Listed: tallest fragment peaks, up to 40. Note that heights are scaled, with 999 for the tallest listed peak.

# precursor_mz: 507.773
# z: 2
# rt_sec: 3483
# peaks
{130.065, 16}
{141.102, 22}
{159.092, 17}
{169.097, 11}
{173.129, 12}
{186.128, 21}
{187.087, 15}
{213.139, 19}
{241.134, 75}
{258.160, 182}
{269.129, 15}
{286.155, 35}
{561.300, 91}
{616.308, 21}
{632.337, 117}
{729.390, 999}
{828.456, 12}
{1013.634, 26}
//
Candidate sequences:
1) WVPAGSREL 70%
2) WVPASRGEI 30%
Explained peaks, assuming the first: internal-PA-CO 141.10, immonium W 159.09, internal-PA 169.10, a(2) 258.16, b(2) 286.16, y(5) 561.30, y(6) 632.34, y(7) 729.39, y(8) 828.46

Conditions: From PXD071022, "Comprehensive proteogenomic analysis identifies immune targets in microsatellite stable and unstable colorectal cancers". Sample origin: Homo sapiens. Recorded for this sample: material: primary tumor tissue (colon); clinical group: colorectal adenocarcinoma; extract: HLA class I peptides (W6/32 immunoprecipitation). No enzymatic digestion preceded the measurement of these peptides. Instrument for these spectra: Orbitrap Ascend.